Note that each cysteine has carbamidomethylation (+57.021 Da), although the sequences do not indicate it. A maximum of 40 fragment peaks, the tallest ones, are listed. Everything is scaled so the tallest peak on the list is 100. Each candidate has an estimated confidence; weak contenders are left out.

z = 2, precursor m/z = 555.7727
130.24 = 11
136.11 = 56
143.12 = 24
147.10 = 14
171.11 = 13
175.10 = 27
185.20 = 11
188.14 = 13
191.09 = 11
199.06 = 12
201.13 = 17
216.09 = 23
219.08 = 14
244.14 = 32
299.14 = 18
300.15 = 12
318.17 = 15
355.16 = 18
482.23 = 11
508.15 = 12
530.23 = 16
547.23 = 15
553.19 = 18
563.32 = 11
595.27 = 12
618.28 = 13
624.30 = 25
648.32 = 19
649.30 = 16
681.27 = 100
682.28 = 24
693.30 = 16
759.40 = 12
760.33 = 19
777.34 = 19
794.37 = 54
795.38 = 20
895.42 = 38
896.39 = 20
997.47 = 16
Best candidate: NTTLGAAFCR
Conf.: 0.99
Molecular formula: C46H75N15O15S; Monoisotopic mass: 1109.5288 Da; Matched intensity: 55%; Cleavages seen: 7 of 9; Measured neutral mass: 1109.531 Da
Annotated peaks:
- y1, 175.10
- a2, 188.14
- b2-17, 199.06
- b2, 216.09
- b3-18, 299.14
- y2-17, 318.17
- y3, 482.23
- a6, 530.23
- y4, 553.19
- y5, 624.30
- y6, 681.27
- y6 iso1, 682.28
- b8-17, 759.40
- y7-17, 777.34
- y7, 794.37
- y7 iso1, 795.38
- y8, 895.42
- y8 iso1, 896.39

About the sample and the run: Taxon: Trichodesmium erythraeum IMS101. Conditions of this sample: strain: IMS101. Protein cleavage by trypsin. MS/MS acquired on Orbitrap Fusion. MS2 resolution: low (0.5 m/z tolerance).